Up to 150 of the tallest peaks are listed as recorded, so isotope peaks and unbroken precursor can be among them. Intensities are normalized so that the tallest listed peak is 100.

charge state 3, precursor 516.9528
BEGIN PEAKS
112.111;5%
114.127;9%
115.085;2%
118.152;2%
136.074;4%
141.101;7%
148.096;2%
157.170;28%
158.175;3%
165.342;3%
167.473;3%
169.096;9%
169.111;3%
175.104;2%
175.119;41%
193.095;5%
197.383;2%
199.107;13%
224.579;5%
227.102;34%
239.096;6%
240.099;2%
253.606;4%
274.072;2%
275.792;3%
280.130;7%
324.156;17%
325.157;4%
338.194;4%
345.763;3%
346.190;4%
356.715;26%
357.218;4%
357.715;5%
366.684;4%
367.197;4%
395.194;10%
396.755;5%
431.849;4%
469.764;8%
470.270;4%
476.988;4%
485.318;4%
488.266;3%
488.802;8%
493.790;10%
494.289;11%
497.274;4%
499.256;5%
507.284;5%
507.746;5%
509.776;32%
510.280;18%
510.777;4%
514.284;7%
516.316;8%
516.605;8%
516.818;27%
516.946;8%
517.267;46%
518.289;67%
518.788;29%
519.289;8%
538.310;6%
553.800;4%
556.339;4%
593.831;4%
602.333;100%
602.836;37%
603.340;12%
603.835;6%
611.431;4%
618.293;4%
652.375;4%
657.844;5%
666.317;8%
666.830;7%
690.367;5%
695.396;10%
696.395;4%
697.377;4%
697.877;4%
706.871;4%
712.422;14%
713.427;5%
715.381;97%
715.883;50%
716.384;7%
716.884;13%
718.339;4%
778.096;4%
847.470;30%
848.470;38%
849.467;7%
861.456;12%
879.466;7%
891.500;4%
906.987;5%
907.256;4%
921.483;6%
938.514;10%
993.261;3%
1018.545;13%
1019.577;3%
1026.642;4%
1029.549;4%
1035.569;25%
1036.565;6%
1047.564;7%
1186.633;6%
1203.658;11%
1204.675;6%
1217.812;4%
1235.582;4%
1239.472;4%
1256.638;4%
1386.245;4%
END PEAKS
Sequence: [Dimethyl:2H(4)]-SPEPAPPEPQGVRR
P(correct): 90%
Precursor mass error: +0.5 ppm | Bonds covered: 6 of 13 | Source protein: LON peptidase N-terminal domain and ring finger 2 (Lonrf2, F6ZE64) | Location: 2-15 | Species: Mus musculus | Order not fixed by the main ion series: P2-E3, P4-A5, P7-E8, P9-R13
Annotation: 175.119 y1 +R | 712.422 y6 | 356.715 y6 2+ | 938.514 y8 +PE | 469.764 y8 2+ | 1035.569 y9 +P | 1203.658 y11 +PA | 602.333 y11 2+ | 715.381 y13 2+ +PE | 346.190 b3 +[Dimethyl:2H(4)]-SPE | 514.284 b5 +PA | 695.396 y6-NH3 | 921.483 y8-NH3 | 1018.545 y9-NH3 | 509.776 y9-NH3 2+ | 1186.633 y11-NH3 | 657.844 y12-H2O 2+ | 706.871 y13-NH3 2+ | 141.101 int PA-CO | 169.096 int PA | 199.107 int PE-CO | 227.102 int PE | 324.156 int PEP | 395.194 int PEPA | 538.310 int PQGVR | 325.157 int PEP M+1 | 357.218 y6 2+ M+1 | 510.280 y9-NH3 2+ M+1 | 602.836 y11 2+ M+1 | 603.340 y11 2+ M+2 | 696.395 y6-NH3 M+1 | 713.427 y6 M+1 | 715.883 y13 2+ M+1 | 716.384 y13 2+ M+2 | 1036.565 y9 M+1

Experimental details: Sample: Mus musculus. Enzyme: trypsin. The instrument was LTQ Orbitrap, and the fragmentation method was HCD.